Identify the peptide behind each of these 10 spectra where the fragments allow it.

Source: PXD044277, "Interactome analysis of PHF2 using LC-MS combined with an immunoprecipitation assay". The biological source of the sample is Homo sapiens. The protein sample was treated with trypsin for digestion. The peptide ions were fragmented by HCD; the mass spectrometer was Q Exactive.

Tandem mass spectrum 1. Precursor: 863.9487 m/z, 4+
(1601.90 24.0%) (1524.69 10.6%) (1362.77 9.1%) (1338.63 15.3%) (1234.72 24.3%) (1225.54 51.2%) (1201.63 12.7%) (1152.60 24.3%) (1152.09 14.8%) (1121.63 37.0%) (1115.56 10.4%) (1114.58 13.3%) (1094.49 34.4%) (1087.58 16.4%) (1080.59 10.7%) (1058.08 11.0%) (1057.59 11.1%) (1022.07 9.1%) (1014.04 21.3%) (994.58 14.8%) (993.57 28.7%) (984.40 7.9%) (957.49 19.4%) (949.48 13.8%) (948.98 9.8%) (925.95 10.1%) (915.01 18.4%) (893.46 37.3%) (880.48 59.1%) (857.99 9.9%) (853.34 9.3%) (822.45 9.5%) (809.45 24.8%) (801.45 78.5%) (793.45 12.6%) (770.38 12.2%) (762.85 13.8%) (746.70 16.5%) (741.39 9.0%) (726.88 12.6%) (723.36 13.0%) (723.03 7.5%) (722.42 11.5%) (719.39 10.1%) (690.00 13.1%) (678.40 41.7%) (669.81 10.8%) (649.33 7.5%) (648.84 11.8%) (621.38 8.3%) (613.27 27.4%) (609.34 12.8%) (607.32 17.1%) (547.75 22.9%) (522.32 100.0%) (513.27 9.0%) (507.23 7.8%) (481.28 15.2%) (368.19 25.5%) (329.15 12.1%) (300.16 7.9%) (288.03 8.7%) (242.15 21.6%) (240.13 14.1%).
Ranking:
- LQVEHPC(+57.02)TEMIADVNLPAAQLQIAMGVPLHR as its M+1 isotope | very strong, 99%
Peak assignments:
(1601.90 24.0%)(y15) (1524.69 10.6%)(b13) (1362.77 9.1%)(y12) (1338.63 15.3%)(b11) (1234.72 24.3%)(y11) (1225.54 51.2%)(b10) (1201.63 12.7%)(?) (1152.60 24.3%)(?) (1152.09 14.8%)(?) (1121.63 37.0%)(y10) (1115.56 10.4%)(?) (1114.58 13.3%)(?) (1094.49 34.4%)(b9) (1087.58 16.4%)(?) (1080.59 10.7%)(?) (1058.08 11.0%)(?) (1057.59 11.1%)(y20^2) (1022.07 9.1%)(y19^2) (1014.04 21.3%)(?) (994.58 14.8%)(?) (993.57 28.7%)(y9) (984.40 7.9%)(?) (957.49 19.4%)(?) (949.48 13.8%)(?) (948.98 9.8%)(?) (925.95 10.1%)(b16^2) (915.01 18.4%)(y17^2) (893.46 37.3%)(?) (880.48 59.1%)(y8) (857.99 9.9%)(y16^2) (853.34 9.3%)(?) (822.45 9.5%)(?) (809.45 24.8%)(y7) (801.45 78.5%)(y15^2) (793.45 12.6%)(?) (770.38 12.2%)(?) (762.85 13.8%)(b13^2) (746.70 16.5%)(?) (741.39 9.0%)(?) (726.88 12.6%)(?) (723.36 13.0%)(?) (723.03 7.5%)(?) (722.42 11.5%)(?) (719.39 10.1%)(?) (690.00 13.1%)(?) (678.40 41.7%)(y6) (669.81 10.8%)(b11^2) (649.33 7.5%)(?) (648.84 11.8%)(?) (621.38 8.3%)(y5) (613.27 27.4%)(b10^2) (609.34 12.8%)(y11-17^2) (607.32 17.1%)(b5) (547.75 22.9%)(b9^2) (522.32 100.0%)(y4) (513.27 9.0%)(?) (507.23 7.8%)(?) (481.28 15.2%)(internal-PAAQL) (368.19 25.5%)(internal-PAAQ) (329.15 12.1%)(internal-DVN) (300.16 7.9%)(internal-IAD) (288.03 8.7%)(?) (242.15 21.6%)(b2) (240.13 14.1%)(internal-PAA).

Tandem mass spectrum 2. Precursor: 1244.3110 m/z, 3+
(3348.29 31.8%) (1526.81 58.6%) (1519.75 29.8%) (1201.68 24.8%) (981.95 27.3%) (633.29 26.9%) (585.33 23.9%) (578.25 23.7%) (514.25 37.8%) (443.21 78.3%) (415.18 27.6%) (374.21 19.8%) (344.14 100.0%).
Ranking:
- DEVVAYPLYILYENGETFLTYISLLHSPGNIGK as its M+2 isotope | weak, 60%
Peak assignments:
(3348.29 31.8%)(?) (1526.81 58.6%)(y27^2) (1519.75 29.8%)(?) (1201.68 24.8%)(?) (981.95 27.3%)(?) (633.29 26.9%)(?) (585.33 23.9%)(y6) (578.25 23.7%)(?) (514.25 37.8%)(b5) (443.21 78.3%)(b4) (415.18 27.6%)(?) (374.21 19.8%)(internal-YPL) (344.14 100.0%)(b3).

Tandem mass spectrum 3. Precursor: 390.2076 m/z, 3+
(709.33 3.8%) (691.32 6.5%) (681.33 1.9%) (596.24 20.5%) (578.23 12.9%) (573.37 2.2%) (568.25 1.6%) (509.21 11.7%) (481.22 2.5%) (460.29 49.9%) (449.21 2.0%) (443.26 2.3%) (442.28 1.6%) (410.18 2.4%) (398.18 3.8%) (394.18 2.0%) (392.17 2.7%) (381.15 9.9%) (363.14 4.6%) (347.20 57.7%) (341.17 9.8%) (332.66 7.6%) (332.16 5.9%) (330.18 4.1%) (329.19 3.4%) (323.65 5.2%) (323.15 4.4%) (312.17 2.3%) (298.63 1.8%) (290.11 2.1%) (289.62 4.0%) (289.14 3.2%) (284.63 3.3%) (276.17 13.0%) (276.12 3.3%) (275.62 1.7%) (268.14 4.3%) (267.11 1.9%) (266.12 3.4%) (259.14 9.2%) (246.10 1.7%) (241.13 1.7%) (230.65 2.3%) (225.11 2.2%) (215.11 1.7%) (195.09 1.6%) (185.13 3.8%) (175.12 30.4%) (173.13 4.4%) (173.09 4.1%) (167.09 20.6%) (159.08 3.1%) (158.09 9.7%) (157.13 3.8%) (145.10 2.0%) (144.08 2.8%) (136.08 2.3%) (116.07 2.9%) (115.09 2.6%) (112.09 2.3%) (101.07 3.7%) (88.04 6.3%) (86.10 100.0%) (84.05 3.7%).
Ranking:
- (+57.02)-DAHQSLLATR | weak, 40%
- DAH(+57.02)QSLLATR | very weak, 25%
- D(+57.02)AHQSLLATR | very weak, 5%
The fragments leave the site open.
Peak assignments for the first candidate:
(709.33 3.8%)(b6) (691.32 6.5%)(b6-18) (681.33 1.9%)(a6) (596.24 20.5%)(b5) (578.23 12.9%)(b5-18) (573.37 2.2%)(y5) (568.25 1.6%)(a5) (509.21 11.7%)(b4) (481.22 2.5%)(a4) (460.29 49.9%)(y4) (449.21 2.0%)(?) (443.26 2.3%)(y4-17) (442.28 1.6%)(y4-18) (410.18 2.4%)(?) (398.18 3.8%)(?) (394.18 2.0%)(?) (392.17 2.7%)(?) (381.15 9.9%)(b3) (363.14 4.6%)(b3-18) (347.20 57.7%)(y3) (341.17 9.8%)(?) (332.66 7.6%)(?) (332.16 5.9%)(?) (330.18 4.1%)(y3-17) (329.19 3.4%)(y3-18) (323.65 5.2%)(?) (323.15 4.4%)(?) (312.17 2.3%)(?) (298.63 1.8%)(b5^2) (290.11 2.1%)(b5-17^2) (289.62 4.0%)(b5-18^2) (289.14 3.2%)(?) (284.63 3.3%)(?) (276.17 13.0%)(y2) (276.12 3.3%)(?) (275.62 1.7%)(?) (268.14 4.3%)(?) (267.11 1.9%)(?) (266.12 3.4%)(internal-HQ) (259.14 9.2%)(y2-17) (246.10 1.7%)(b4-18^2) (241.13 1.7%)(?) (230.65 2.3%)(y4^2) (225.11 2.2%)(?) (215.11 1.7%)(?) (195.09 1.6%)(?) (185.13 3.8%)(internal-LA) (175.12 30.4%)(y1) (173.13 4.4%)(?) (173.09 4.1%)(internal-AT) (167.09 20.6%)(?) (159.08 3.1%)(?) (158.09 9.7%)(y1-17) (157.13 3.8%)(internal-LA-28) (145.10 2.0%)(internal-AT-28) (144.08 2.8%)(?) (136.08 2.3%)(?) (116.07 2.9%)(?) (115.09 2.6%)(?) (112.09 2.3%)(imm(R-17)) (101.07 3.7%)(imm(Q)) (88.04 6.3%)(imm(D)) (86.10 100.0%)(imm(L/I)) (84.05 3.7%)(imm(Q-17)).

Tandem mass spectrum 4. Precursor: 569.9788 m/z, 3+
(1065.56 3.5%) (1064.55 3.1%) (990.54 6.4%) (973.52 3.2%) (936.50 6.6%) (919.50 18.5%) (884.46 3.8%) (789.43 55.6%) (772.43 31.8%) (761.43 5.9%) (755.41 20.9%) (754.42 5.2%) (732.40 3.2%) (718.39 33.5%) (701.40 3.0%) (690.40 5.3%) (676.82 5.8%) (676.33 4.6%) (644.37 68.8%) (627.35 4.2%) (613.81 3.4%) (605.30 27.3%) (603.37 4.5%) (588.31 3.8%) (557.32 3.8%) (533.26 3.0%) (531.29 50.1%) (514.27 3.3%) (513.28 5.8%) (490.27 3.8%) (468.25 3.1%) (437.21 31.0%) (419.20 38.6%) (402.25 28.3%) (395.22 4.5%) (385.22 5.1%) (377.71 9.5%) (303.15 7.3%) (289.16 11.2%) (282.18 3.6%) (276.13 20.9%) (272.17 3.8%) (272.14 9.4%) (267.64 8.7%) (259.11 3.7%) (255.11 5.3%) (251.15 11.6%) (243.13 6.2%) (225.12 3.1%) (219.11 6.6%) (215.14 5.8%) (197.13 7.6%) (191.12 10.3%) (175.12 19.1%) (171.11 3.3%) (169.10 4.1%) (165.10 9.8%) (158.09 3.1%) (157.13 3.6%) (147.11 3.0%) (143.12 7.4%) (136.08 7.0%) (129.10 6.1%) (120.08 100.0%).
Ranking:
- HLE(+57.02)PALAFQLELNR | moderate, 80%
- (+57.02)-HLEPALAFQLELNR | very weak, 5%
The fragments leave the site open.
Peak assignments for the first candidate:
(1065.56 3.5%)(b9 isotope) (1064.55 3.1%)(b9) (990.54 6.4%)(y8) (973.52 3.2%)(?) (936.50 6.6%)(b8) (919.50 18.5%)(y7) (884.46 3.8%)(?) (789.43 55.6%)(b7) (772.43 31.8%)(y6) (761.43 5.9%)(a7) (755.41 20.9%)(y6-17) (754.42 5.2%)(y6-18) (732.40 3.2%)(?) (718.39 33.5%)(b6) (701.40 3.0%)(?) (690.40 5.3%)(a6) (676.82 5.8%)(?) (676.33 4.6%)(?) (644.37 68.8%)(y5) (627.35 4.2%)(y5-17) (613.81 3.4%)(?) (605.30 27.3%)(b5) (603.37 4.5%)(?) (588.31 3.8%)(?) (557.32 3.8%)(?) (533.26 3.0%)(?) (531.29 50.1%)(y4) (514.27 3.3%)(?) (513.28 5.8%)(y4-18) (490.27 3.8%)(?) (468.25 3.1%)(internal-LE(+57.02)PA) (437.21 31.0%)(b3) (419.20 38.6%)(b3-18) (402.25 28.3%)(y3) (395.22 4.5%)(b7^2) (385.22 5.1%)(y3-17) (377.71 9.5%)(y6-18^2) (303.15 7.3%)(b5^2) (289.16 11.2%)(y2) (282.18 3.6%)(internal-PAL) (276.13 20.9%)(internal-FQ) (272.17 3.8%)(?) (272.14 9.4%)(y2-17) (267.64 8.7%)(b4^2) (259.11 3.7%)(?) (255.11 5.3%)(?) (251.15 11.6%)(b2) (243.13 6.2%)(internal-LE) (225.12 3.1%)(internal-LE-18) (219.11 6.6%)(b3^2) (215.14 5.8%)(internal-LE-28) (197.13 7.6%)(?) (191.12 10.3%)(?) (175.12 19.1%)(y1) (171.11 3.3%)(?) (169.10 4.1%)(internal-PA) (165.10 9.8%)(?) (158.09 3.1%)(y1-17) (157.13 3.6%)(?) (147.11 3.0%)(?) (143.12 7.4%)(?) (136.08 7.0%)(?) (129.10 6.1%)(?) (120.08 100.0%)(imm(F)).

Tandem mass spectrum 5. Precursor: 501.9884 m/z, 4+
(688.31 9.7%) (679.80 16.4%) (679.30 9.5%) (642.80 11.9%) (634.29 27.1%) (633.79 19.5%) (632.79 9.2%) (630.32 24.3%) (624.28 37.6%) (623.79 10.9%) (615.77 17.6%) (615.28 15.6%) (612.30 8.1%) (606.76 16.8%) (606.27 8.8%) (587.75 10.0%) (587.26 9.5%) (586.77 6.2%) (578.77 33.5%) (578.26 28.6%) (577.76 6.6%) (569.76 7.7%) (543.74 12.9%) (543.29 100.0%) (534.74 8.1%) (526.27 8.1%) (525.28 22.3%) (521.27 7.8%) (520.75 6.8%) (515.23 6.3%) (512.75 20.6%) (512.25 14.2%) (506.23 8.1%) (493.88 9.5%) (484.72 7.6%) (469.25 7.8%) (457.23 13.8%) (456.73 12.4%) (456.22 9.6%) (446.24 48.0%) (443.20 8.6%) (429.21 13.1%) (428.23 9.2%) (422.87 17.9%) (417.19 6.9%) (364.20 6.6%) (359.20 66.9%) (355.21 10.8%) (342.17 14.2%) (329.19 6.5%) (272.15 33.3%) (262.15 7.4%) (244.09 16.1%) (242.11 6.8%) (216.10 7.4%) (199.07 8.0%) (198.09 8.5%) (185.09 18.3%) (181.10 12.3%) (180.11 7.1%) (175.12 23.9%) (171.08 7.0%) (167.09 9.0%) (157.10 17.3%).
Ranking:
- QSLGHGQH(+57.02)GSGSGQSPSPSR | very weak, 25%
- QSLGH(+57.02)GQHGSGSGQSPSPSR | very weak, 10%
The fragments leave the site open.
Peak assignments for the first candidate:
(688.31 9.7%)(b14^2) (679.80 16.4%)(b14-17^2) (679.30 9.5%)(b14-18^2) (642.80 11.9%)(?) (634.29 27.1%)(?) (633.79 19.5%)(?) (632.79 9.2%)(?) (630.32 24.3%)(y6) (624.28 37.6%)(b13^2) (623.79 10.9%)(?) (615.77 17.6%)(b13-17^2) (615.28 15.6%)(b13-18^2) (612.30 8.1%)(y6-18) (606.76 16.8%)(?) (606.27 8.8%)(?) (587.75 10.0%)(?) (587.26 9.5%)(b12-17^2) (586.77 6.2%)(b12-18^2) (578.77 33.5%)(?) (578.26 28.6%)(?) (577.76 6.6%)(?) (569.76 7.7%)(?) (543.74 12.9%)(b11-17^2) (543.29 100.0%)(y5) (534.74 8.1%)(?) (526.27 8.1%)(?) (525.28 22.3%)(y5-18) (521.27 7.8%)(?) (520.75 6.8%)(?) (515.23 6.3%)(b10-17^2) (512.75 20.6%)(?) (512.25 14.2%)(?) (506.23 8.1%)(b5-17) (493.88 9.5%)(?) (484.72 7.6%)(?) (469.25 7.8%)(?) (457.23 13.8%)(?) (456.73 12.4%)(?) (456.22 9.6%)(?) (446.24 48.0%)(y4) (443.20 8.6%)(b8-17^2) (429.21 13.1%)(y4-17) (428.23 9.2%)(y4-18) (422.87 17.9%)(?) (417.19 6.9%)(?) (364.20 6.6%)(?) (359.20 66.9%)(y3) (355.21 10.8%)(?) (342.17 14.2%)(y3-17) (329.19 6.5%)(?) (272.15 33.3%)(y5^2) (262.15 7.4%)(y2) (244.09 16.1%)(?) (242.11 6.8%)(?) (216.10 7.4%)(b2) (199.07 8.0%)(b2-17) (198.09 8.5%)(b2-18) (185.09 18.3%)(internal-SP) (181.10 12.3%)(?) (180.11 7.1%)(y3^2) (175.12 23.9%)(y1) (171.08 7.0%)(?) (167.09 9.0%)(?) (157.10 17.3%)(internal-SP-28).

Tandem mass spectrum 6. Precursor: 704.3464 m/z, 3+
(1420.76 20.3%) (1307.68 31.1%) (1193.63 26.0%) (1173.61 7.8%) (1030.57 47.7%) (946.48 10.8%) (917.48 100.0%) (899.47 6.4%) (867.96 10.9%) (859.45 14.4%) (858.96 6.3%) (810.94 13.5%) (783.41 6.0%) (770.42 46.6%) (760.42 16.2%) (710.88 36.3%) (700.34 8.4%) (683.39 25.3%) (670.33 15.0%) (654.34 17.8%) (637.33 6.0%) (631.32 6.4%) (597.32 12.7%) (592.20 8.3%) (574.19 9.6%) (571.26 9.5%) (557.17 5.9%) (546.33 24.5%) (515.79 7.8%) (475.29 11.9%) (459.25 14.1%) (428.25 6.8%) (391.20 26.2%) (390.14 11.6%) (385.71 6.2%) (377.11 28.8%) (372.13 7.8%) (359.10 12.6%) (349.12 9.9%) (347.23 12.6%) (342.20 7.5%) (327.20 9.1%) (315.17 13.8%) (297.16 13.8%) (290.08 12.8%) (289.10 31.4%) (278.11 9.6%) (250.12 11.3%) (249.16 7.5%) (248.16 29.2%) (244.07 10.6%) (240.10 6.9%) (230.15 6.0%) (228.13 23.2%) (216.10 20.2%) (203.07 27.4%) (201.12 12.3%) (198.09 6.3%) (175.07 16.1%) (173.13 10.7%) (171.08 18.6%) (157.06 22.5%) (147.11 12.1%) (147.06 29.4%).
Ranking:
- (+43.01)-SDMNTVLNYIFSHAQVTK | very weak, 35%
Peak assignments:
(1420.76 20.3%)(y12) (1307.68 31.1%)(y11) (1193.63 26.0%)(y10) (1173.61 7.8%)(?) (1030.57 47.7%)(y9) (946.48 10.8%)(?) (917.48 100.0%)(y8) (899.47 6.4%)(y8-18) (867.96 10.9%)(y15^2) (859.45 14.4%)(y15-17^2) (858.96 6.3%)(y15-18^2) (810.94 13.5%)(y14^2) (783.41 6.0%)(?) (770.42 46.6%)(y7) (760.42 16.2%)(y13^2) (710.88 36.3%)(y12^2) (700.34 8.4%)(?) (683.39 25.3%)(y6) (670.33 15.0%)(?) (654.34 17.8%)(y11^2) (637.33 6.0%)(?) (631.32 6.4%)(?) (597.32 12.7%)(y10^2) (592.20 8.3%)(b5) (574.19 9.6%)(b5-18) (571.26 9.5%)(?) (557.17 5.9%)(?) (546.33 24.5%)(y5) (515.79 7.8%)(y9^2) (475.29 11.9%)(y4) (459.25 14.1%)(y8^2) (428.25 6.8%)(internal-NTVL) (391.20 26.2%)(internal-LNY) (390.14 11.6%)(?) (385.71 6.2%)(y7^2) (377.11 28.8%)(b3) (372.13 7.8%)(?) (359.10 12.6%)(b3-18) (349.12 9.9%)(a3) (347.23 12.6%)(y3) (342.20 7.5%)(y6^2) (327.20 9.1%)(internal-VLN) (315.17 13.8%)(internal-NTV) (297.16 13.8%)(internal-NTV-18) (290.08 12.8%)(?) (289.10 31.4%)(?) (278.11 9.6%)(internal-NY) (250.12 11.3%)(internal-NY-28) (249.16 7.5%)(?) (248.16 29.2%)(y2) (244.07 10.6%)(?) (240.10 6.9%)(?) (230.15 6.0%)(y2-18) (228.13 23.2%)(internal-LN) (216.10 20.2%)(internal-NT) (203.07 27.4%)(?) (201.12 12.3%)(internal-TV) (198.09 6.3%)(internal-NT-18) (175.07 16.1%)(?) (173.13 10.7%)(internal-TV-28) (171.08 18.6%)(?) (157.06 22.5%)(?) (147.11 12.1%)(y1) (147.06 29.4%)(?).

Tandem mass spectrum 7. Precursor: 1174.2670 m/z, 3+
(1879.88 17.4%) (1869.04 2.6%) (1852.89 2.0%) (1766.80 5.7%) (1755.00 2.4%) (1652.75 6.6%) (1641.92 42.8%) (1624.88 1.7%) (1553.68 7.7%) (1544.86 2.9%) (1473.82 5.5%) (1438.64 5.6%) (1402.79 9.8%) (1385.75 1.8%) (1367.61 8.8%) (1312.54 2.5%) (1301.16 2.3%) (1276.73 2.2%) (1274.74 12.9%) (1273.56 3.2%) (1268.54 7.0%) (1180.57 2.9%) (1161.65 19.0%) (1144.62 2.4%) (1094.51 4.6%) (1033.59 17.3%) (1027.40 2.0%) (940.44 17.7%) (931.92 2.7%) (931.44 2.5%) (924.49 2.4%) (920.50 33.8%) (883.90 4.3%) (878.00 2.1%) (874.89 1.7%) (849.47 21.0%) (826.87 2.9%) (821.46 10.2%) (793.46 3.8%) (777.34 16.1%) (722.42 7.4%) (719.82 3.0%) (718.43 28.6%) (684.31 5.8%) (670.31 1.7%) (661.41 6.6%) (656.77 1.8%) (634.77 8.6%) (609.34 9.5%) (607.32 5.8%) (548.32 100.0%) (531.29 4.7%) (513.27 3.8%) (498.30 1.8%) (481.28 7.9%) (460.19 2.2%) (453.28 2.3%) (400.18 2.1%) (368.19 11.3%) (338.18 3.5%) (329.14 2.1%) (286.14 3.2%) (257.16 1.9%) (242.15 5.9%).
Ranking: no reliable match

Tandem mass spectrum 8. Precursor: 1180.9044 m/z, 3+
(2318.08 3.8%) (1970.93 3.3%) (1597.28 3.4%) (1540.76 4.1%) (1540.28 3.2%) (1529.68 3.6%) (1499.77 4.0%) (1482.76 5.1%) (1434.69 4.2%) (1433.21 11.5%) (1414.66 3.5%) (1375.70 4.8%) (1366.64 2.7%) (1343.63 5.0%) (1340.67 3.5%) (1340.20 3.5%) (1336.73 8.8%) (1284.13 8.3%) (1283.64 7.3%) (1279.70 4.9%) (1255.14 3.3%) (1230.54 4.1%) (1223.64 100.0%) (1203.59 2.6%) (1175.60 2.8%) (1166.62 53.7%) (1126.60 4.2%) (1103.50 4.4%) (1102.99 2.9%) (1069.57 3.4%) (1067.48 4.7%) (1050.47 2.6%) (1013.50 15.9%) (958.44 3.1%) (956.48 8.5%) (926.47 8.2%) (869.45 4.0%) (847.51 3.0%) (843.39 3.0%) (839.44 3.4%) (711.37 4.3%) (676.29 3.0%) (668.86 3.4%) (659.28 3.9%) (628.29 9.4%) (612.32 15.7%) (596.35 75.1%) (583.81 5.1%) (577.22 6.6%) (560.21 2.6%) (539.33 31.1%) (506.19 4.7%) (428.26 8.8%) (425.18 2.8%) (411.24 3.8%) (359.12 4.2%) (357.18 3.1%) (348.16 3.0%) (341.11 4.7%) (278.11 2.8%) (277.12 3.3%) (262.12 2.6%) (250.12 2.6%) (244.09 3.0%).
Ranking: unidentified

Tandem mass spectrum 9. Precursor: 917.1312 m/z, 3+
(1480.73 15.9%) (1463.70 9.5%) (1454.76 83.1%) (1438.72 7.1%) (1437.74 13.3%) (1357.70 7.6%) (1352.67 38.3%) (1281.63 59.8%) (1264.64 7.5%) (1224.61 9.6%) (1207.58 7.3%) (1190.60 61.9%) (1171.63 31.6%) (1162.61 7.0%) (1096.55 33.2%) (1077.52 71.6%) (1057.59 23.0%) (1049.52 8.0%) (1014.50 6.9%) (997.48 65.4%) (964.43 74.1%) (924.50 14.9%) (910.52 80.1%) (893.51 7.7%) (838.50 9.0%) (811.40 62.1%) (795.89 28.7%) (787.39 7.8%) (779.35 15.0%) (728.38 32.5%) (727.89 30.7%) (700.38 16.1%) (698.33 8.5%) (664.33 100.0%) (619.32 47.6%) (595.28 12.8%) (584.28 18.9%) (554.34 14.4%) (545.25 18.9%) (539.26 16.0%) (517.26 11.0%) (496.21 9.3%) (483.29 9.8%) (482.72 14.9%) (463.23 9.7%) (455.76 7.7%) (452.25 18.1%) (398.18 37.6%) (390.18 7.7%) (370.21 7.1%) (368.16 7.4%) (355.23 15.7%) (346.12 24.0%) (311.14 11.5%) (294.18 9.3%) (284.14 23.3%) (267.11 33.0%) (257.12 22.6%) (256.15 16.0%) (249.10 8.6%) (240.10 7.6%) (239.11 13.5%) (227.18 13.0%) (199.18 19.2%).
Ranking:
- HEPVGVC(+57.02)GQIIPWNFPLVM(+57.02)QGWK | very weak, 35%
Peak assignments:
(1480.73 15.9%)(?) (1463.70 9.5%)(?) (1454.76 83.1%)(?) (1438.72 7.1%)(?) (1437.74 13.3%)(?) (1357.70 7.6%)(?) (1352.67 38.3%)(?) (1281.63 59.8%)(?) (1264.64 7.5%)(?) (1224.61 9.6%)(?) (1207.58 7.3%)(?) (1190.60 61.9%)(b11) (1171.63 31.6%)(?) (1162.61 7.0%)(y9) (1096.55 33.2%)(?) (1077.52 71.6%)(b10) (1057.59 23.0%)(?) (1049.52 8.0%)(a10) (1014.50 6.9%)(?) (997.48 65.4%)(?) (964.43 74.1%)(b9) (924.50 14.9%)(?) (910.52 80.1%)(?) (893.51 7.7%)(?) (838.50 9.0%)(?) (811.40 62.1%)(?) (795.89 28.7%)(?) (787.39 7.8%)(?) (779.35 15.0%)(b7) (728.38 32.5%)(?) (727.89 30.7%)(?) (700.38 16.1%)(?) (698.33 8.5%)(?) (664.33 100.0%)(?) (619.32 47.6%)(b6) (595.28 12.8%)(?) (584.28 18.9%)(?) (554.34 14.4%)(?) (545.25 18.9%)(internal-PWNF) (539.26 16.0%)(b10^2) (517.26 11.0%)(?) (496.21 9.3%)(?) (483.29 9.8%)(?) (482.72 14.9%)(b9^2) (463.23 9.7%)(b4) (455.76 7.7%)(?) (452.25 18.1%)(?) (398.18 37.6%)(internal-PWN) (390.18 7.7%)(b7^2) (370.21 7.1%)(?) (368.16 7.4%)(?) (355.23 15.7%)(internal-QII) (346.12 24.0%)(internal-C(+57.02)GQ) (311.14 11.5%)(?) (294.18 9.3%)(?) (284.14 23.3%)(?) (267.11 33.0%)(b2) (257.12 22.6%)(?) (256.15 16.0%)(?) (249.10 8.6%)(b2-18) (240.10 7.6%)(?) (239.11 13.5%)(a2) (227.18 13.0%)(?) (199.18 19.2%)(?).

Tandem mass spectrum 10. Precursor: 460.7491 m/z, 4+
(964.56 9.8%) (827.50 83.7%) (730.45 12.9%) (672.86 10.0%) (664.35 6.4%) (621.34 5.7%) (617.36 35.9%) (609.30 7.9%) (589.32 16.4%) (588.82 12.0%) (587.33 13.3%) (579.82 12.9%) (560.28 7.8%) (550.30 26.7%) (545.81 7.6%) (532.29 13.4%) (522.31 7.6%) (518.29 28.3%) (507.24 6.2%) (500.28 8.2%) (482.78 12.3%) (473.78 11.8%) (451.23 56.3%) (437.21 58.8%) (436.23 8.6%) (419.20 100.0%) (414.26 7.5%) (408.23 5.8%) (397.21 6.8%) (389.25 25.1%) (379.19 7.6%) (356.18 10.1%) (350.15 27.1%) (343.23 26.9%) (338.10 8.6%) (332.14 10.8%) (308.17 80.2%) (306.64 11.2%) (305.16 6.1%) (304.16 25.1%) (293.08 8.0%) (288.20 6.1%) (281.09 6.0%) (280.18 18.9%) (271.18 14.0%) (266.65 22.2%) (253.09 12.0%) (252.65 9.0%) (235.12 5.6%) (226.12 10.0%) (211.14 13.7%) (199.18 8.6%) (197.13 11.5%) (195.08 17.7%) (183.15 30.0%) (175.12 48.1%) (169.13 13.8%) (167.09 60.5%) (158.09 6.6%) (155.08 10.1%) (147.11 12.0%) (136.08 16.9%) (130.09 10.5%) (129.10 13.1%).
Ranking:
- H(+57.02)LEINPDHPIVETLR | weak, 45%
- (+57.02)-HLEINPDHPIVETLR | very weak, 30%
The fragments leave the site open.
Peak assignments for the first candidate:
(964.56 9.8%)(y8) (827.50 83.7%)(y7) (730.45 12.9%)(y6) (672.86 10.0%)(?) (664.35 6.4%)(b5) (621.34 5.7%)(?) (617.36 35.9%)(y5) (609.30 7.9%)(?) (589.32 16.4%)(y10^2 isotope) (588.82 12.0%)(y10^2) (587.33 13.3%)(?) (579.82 12.9%)(y10-18^2) (560.28 7.8%)(internal-PDHPI) (550.30 26.7%)(b4) (545.81 7.6%)(?) (532.29 13.4%)(b4-18) (522.31 7.6%)(a4) (518.29 28.3%)(y4) (507.24 6.2%)(b8^2) (500.28 8.2%)(y4-18) (482.78 12.3%)(y8^2) (473.78 11.8%)(y8-18^2) (451.23 56.3%)(?) (437.21 58.8%)(b3) (436.23 8.6%)(?) (419.20 100.0%)(b3-18) (414.26 7.5%)(y7^2) (408.23 5.8%)(?) (397.21 6.8%)(?) (389.25 25.1%)(y3) (379.19 7.6%)(?) (356.18 10.1%)(?) (350.15 27.1%)(internal-PDH) (343.23 26.9%)(?) (338.10 8.6%)(?) (332.14 10.8%)(?) (308.17 80.2%)(b2) (306.64 11.2%)(?) (305.16 6.1%)(?) (304.16 25.1%)(?) (293.08 8.0%)(?) (288.20 6.1%)(y2) (281.09 6.0%)(?) (280.18 18.9%)(a2) (271.18 14.0%)(y2-17) (266.65 22.2%)(b4-18^2) (253.09 12.0%)(internal-DH) (252.65 9.0%)(?) (235.12 5.6%)(?) (226.12 10.0%)(?) (211.14 13.7%)(internal-PI) (199.18 8.6%)(?) (197.13 11.5%)(?) (195.08 17.7%)(?) (183.15 30.0%)(internal-PI-28) (175.12 48.1%)(y1) (169.13 13.8%)(?) (167.09 60.5%)(a1) (158.09 6.6%)(y1-17) (155.08 10.1%)(?) (147.11 12.0%)(?) (136.08 16.9%)(?) (130.09 10.5%)(?) (129.10 13.1%)(?).